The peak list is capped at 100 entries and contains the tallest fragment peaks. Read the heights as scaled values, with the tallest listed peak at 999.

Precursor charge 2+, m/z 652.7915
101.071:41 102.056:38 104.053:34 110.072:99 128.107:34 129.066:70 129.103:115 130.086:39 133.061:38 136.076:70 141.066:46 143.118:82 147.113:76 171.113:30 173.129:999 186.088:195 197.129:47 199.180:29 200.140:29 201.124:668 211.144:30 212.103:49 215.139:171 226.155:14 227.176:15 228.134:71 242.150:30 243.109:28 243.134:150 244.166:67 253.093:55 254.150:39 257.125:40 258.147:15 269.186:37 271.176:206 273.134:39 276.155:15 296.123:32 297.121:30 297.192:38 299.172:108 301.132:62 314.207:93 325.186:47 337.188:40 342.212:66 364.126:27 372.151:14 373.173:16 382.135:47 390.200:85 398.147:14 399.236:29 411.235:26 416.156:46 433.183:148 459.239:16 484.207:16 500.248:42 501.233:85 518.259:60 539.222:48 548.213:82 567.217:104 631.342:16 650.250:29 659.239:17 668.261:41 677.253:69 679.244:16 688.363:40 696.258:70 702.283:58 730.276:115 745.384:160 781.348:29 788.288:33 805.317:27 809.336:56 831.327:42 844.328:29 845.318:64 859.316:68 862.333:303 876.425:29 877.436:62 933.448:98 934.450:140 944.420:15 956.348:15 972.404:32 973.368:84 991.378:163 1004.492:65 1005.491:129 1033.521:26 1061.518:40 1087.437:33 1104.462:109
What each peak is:
a2: 173.129
b2: 201.124
y7: 862.333
internal GQ: 186.088
internal LE-CO: 215.139
y8: 991.378
internal LE: 243.134
y3: 433.183
y9: 1104.462
immonium H: 110.072
b3: 314.207
y8-H2O: 973.368
y4: 548.213
immonium Y: 136.076
y5: 677.253
internal HY: 301.132
internal DH: 253.093
internal EDH: 382.135
y3-NH3: 416.156
immonium Q: 101.071
internal HY-CO: 273.134
immonium E: 102.056
y1: 133.061
y6-NH3: 788.288
y9-NH3: 1087.437
y2: 296.123
internal LL-CO: 199.180
y7-H2O: 844.328
internal EDH-H2O: 364.126
y6: 805.317
y5-H2O: 659.239
internal LL: 227.176
Proposed peptide: SLLEGQEDHYN
Confidence: 99%
Modified residues: none
Formula: C55H81N15O22
Calculated mass: 1303.5681 Da
Error: +0.3 ppm
Matched intensity: 53%
Protein: Keratin, type I cytoskeletal 19 (KRT19, P08727)
Location: 382-392
Order not fixed by the main ion series: S1-L2

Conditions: Sample organism: Homo sapiens. Conditions of this sample: material: colon mucosa biopsy (sigmoid); clinical group: ulcerative colitis (non-inflamed tissue); method: nanoLC C18, Q Exactive Plus, positive DDA, label-free. Peptide fragmentation: HCD.